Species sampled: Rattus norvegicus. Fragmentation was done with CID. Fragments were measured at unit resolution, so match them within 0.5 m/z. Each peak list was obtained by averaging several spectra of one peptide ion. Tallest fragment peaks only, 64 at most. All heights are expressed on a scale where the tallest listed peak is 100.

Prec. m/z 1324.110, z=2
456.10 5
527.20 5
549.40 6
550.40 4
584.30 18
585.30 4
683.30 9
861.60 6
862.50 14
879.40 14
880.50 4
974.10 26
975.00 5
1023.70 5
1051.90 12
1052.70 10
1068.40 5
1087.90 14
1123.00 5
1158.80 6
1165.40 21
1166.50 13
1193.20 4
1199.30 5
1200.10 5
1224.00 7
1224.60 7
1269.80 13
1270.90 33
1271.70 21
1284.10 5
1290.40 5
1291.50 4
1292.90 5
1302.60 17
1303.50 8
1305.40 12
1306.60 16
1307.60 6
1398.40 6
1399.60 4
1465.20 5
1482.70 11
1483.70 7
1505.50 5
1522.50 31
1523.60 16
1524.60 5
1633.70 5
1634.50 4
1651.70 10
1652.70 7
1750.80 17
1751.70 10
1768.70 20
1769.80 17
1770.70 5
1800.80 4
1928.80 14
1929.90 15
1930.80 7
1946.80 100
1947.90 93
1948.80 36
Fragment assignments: b5-H2O (456.10), b6-H2O (527.20), y4 (549.40), b7-H2O (584.30), b7-H2O isotope (585.30), b8-H2O (683.30), y7 or b10-H2O (879.40), y17++ (974.10), y18++ (1023.70), y19++ (1051.90), y20++ (1087.90), y21++ (1123.00), y22++ (1158.80), y10 (1165.40), y10 isotope (1166.50), y23++ (1224.00), y11 (1302.60), y11 isotope (1303.50), b15 (1482.70), b15 isotope (1483.70), y13-NH3 (1505.50), y13 (1522.50), y13 isotope (1523.60), y14-H2O (1633.70), y14 (1651.70), y14 isotope (1652.70), y15 or b18-H2O (1750.80), b18 (1768.70), b18 isotope (1769.80), y17-H2O (1928.80), y17-H2O isotope (1929.90), y17 (1946.80), y17 isotope (1947.90)
Peptide: SIMAAAGVPVVEGYHGNDQSDEC(+57.02)LK (confidence 99%)
Molecular formula: C111H175N31O40S2
Explained intensity: 67%
Protein: Methylcrotonoyl-CoA carboxylase subunit alpha, mitochondrial (Mccc1, Q5I0C3)
Order not shown by the fragments: S1-I2, P9-V11, G13-Y14, G16-D18, Q19-D21, E22-K25